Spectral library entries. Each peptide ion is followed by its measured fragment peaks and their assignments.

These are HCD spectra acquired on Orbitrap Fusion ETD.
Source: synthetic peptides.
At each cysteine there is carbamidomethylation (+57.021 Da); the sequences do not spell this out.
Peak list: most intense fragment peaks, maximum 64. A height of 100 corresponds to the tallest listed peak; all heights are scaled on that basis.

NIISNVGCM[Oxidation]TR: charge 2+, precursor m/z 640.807
mass=104.49, height=1
mass=141.10, height=3
mass=155.12, height=6
mass=173.13, height=1 <internal IS-CO>
mass=175.12, height=2 <y1>
mass=178.21, height=1
mass=183.11, height=6 <internal IS-H2O>
mass=186.12, height=2
mass=199.18, height=2
mass=200.14, height=100 <a2>
mass=200.16, height=2
mass=201.12, height=4 <internal IS>
mass=202.08, height=2 <internal SN>
mass=228.13, height=58 <b2>
mass=245.11, height=6
mass=264.13, height=1
mass=276.17, height=2 <y2>
mass=282.18, height=2
mass=297.16, height=2 <internal ISN-H2O>
mass=301.15, height=2 <internal SNV>
mass=315.17, height=3 <internal ISN>
mass=323.21, height=1 <b3-H2O>
mass=324.19, height=2 <b3-NH3>
mass=341.22, height=16 <b3>
mass=367.23, height=1
mass=368.24, height=2
mass=386.24, height=2
mass=395.23, height=3
mass=396.23, height=6
mass=410.24, height=2 <b4-H2O>
mass=414.23, height=2 <internal ISNV>
mass=423.20, height=2 <y3>
mass=428.25, height=2 <b4>
mass=456.25, height=3
mass=470.70, height=2 <y8++>
mass=519.23, height=2 <y4-CH4SO>
mass=524.28, height=2 <b5-H2O>
mass=525.27, height=1 <b5-NH3>
mass=527.24, height=3 <y9++>
mass=576.25, height=17 <y5-CH4SO>
mass=583.23, height=5 <y4>
mass=588.78, height=1
mass=596.34, height=1
mass=624.33, height=1 <b6-NH3>
mass=632.29, height=1 <p-NH3++>
mass=675.32, height=5 <y6-CH4SO>
mass=739.32, height=12 <y6>
mass=749.31, height=1
mass=789.37, height=10 <y7-CH4SO>
mass=853.36, height=16 <y7>
mass=859.38, height=2
mass=876.40, height=39 <y8-CH4SO>
mass=922.38, height=2 <y8-H2O>
mass=923.37, height=4 <y8-NH3>
mass=940.40, height=63 <y8>
mass=950.37, height=1
mass=951.37, height=2
mass=972.46, height=2
mass=989.48, height=29 <y9-CH4SO>
mass=1035.48, height=1 <y9-H2O>
mass=1036.45, height=3 <y9-NH3>
mass=1037.43, height=1
mass=1053.48, height=45 <y9>
mass=1176.54, height=2
Assignment confidence: 99%

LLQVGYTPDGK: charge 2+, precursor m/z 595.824
mass=101.07, height=28 <imm Q>
mass=102.05, height=6
mass=110.07, height=6
mass=120.08, height=6
mass=129.10, height=13 <y1-H2O>
mass=136.08, height=13 <imm Y>
mass=143.12, height=8
mass=147.11, height=8 <y1>
mass=157.13, height=22
mass=169.10, height=6
mass=171.11, height=11
mass=178.22, height=5
mass=183.11, height=7
mass=185.09, height=8
mass=185.13, height=9
mass=199.18, height=63 <a2>
mass=200.14, height=17 <internal QV-CO>
mass=204.13, height=23 <y2>
mass=227.18, height=35 <b2>
mass=228.13, height=9 <internal QV>
mass=242.15, height=17 <internal LQ>
mass=286.10, height=11
mass=288.12, height=5
mass=304.11, height=7
mass=319.16, height=6 <y3>
mass=341.22, height=5 <internal LQV>
mass=355.23, height=48 <b3>
mass=356.23, height=5 <b3 M+1>
mass=398.20, height=8 <y4-H2O>
mass=403.20, height=9
mass=416.21, height=85 <y4>
mass=454.30, height=5 <b4>
mass=458.22, height=13
mass=465.23, height=8
mass=473.73, height=66 <y9-H2O++>
mass=482.74, height=7 <y9++>
mass=503.28, height=15
mass=517.26, height=36 <y5>
mass=532.24, height=9
mass=560.30, height=8
mass=562.27, height=10
mass=563.83, height=9
mass=604.33, height=14
mass=675.36, height=10
mass=680.32, height=13 <y6>
mass=703.40, height=12
mass=719.33, height=6 <y7-H2O>
mass=731.36, height=8
mass=737.35, height=100 <y7>
mass=774.43, height=23
mass=804.39, height=6
mass=818.39, height=7
mass=834.44, height=8
mass=836.41, height=74 <y8>
mass=887.52, height=6
mass=890.40, height=5
mass=891.43, height=17
mass=946.47, height=9 <y9-H2O>
mass=947.45, height=30 <y9-NH3>
mass=964.48, height=29 <y9>
mass=1005.41, height=16
mass=1020.47, height=11
mass=1077.56, height=5 <y10>
mass=1091.51, height=8
Assignment confidence: 99%